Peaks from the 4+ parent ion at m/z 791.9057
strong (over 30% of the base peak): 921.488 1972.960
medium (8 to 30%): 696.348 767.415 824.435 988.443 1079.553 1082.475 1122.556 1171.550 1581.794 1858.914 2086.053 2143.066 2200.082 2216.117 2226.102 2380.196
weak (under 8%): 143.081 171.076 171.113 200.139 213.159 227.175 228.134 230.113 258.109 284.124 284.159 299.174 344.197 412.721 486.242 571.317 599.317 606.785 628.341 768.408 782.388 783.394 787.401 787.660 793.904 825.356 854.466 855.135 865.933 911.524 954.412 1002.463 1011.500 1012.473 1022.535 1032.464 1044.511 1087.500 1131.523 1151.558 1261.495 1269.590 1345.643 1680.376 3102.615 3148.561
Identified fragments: 171.113 [internal LG]; 200.139 [internal NL-CO]; 228.134 [internal NL]; 230.113 [internal TQ]; 258.109 [internal QE]; 412.721 [y8 2+]; 486.242 [y4]; 599.317 [y5]; 696.348 [b6]; 767.415 [y7]; 768.408 [y15 2+]; 787.401 [precursor-H2O 4+]; 824.435 [y8]; 865.933 [b15 2+]; 921.488 [y9]; 1022.535 [y10]; 1079.553 [y11]; 1122.556 [b20 2+]; 1151.558 [b10]; 1858.914 [b16]; 1972.960 [b17]; 2086.053 [b18]; 2143.066 [b19]; 2226.102 [b20-H2O]; 2380.196 [b22-H2O]
Assignment: RTGFSFPTQEPRPQTQNLGTPGPALSHSR
Certainty: 90%
Molecular formula: C137H214N44O43
Monoisotopic mass: 3163.5911 Da
Backbone bonds with an ion: 13 of 28
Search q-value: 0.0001
Source protein: Vinexin (SORBS3, O60504)
Organism: Homo sapiens
Observed mass: 3163.594 Da
Order not fixed by the main ion series: R1-F6, P7-E10, P11-Q14, P23-A24, S26-R29

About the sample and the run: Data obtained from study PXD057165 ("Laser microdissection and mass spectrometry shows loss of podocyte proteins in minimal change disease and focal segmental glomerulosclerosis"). The biological source of the sample is Homo sapiens. Experimental condition: material: kidney glomeruli (laser-microdissected, FFPE biopsy); clinical group: membranous nephropathy. Proteins were digested with trypsin. Spectra from Q Exactive.